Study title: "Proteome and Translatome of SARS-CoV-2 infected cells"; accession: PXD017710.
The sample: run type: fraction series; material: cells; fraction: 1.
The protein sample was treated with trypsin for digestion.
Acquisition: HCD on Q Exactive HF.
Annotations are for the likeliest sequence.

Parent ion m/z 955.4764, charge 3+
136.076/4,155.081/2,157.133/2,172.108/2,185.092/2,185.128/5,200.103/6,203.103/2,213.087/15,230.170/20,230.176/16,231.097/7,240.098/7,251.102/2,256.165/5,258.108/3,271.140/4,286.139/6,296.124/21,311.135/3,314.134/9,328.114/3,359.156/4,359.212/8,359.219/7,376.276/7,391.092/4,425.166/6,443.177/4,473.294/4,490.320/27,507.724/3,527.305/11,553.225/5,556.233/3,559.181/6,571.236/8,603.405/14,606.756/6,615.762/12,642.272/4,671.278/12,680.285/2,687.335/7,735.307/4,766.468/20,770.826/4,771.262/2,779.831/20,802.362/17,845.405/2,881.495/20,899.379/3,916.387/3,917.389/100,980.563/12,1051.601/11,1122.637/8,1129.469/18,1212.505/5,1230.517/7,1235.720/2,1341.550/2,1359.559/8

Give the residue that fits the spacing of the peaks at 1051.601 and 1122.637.
For a gap of 71.036, the match is alanine (A), with residue mass 71.037.

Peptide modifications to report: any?
Yes, as follows: a TMT 6/10/11-plex tag on the N-terminus, carbamidomethylation on C4 and a TMT 6/10/11-plex tag on K22.

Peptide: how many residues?
Length: 22 residues.

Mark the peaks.
136.076 [Y immonium] | 157.133 [int(AL-CO)] | 172.108 [int(QA-CO)] | 185.092 [int(DP-CO)] | 185.128 [int(AL)] | 200.103 [int(QA)] | 203.103 [int(TE-CO)] | 213.087 [int(DP)] | 230.170 [cleaved tag] | 231.097 [int(TE)] | 240.098 [int(EQ-H2O)] | 256.165 [int(AAL)] | 258.108 [int(EQ)] | 271.140 [int(QAA)] | 286.139 [int(AVD)] | 296.124 [int(PDT-H2O)] | 314.134 [int(PDT)] | 328.114 [int(DDP)] | 359.156 [int(TEQ)] | 359.212 [b1] | 376.276 [y1] | 391.092 [int(C[Carbamidomethyl]DD)] | 443.177 [int(PDTE)] | 473.294 [y2-NH3] | 490.320 [y2] | 527.305 [b3] | 559.181 [int(PAC[Carbamidomethyl]DD)] | 571.236 [int(PDTEQ)] | 603.405 [y3] | 642.272 [int(PDTEQA)] | 687.335 [b4] | 766.468 [y4] | 802.362 [b5] | 881.495 [y5] | 899.379 [b6-H2O] | 917.389 [b6] | 980.563 [y6] | 1051.601 [y7] | 1122.637 [y8] | 1129.469 [b8] | 1212.505 [b9-H2O] | 1230.517 [b9] | 1235.720 [y9] | 1341.550 [b10-H2O] | 1359.559 [b10]

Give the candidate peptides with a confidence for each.
  [TMT6plex]-EPAC[Carbamidomethyl]DDPDTEQAALAAVDYINK[TMT6plex] | 99%

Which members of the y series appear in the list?
y1, y2, y3, y4, y5, y6, y7, y8 and y9.

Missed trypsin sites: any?
Zero missed sites.

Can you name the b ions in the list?
b1, b3, b4, b5, b6, b8, b9 and b10.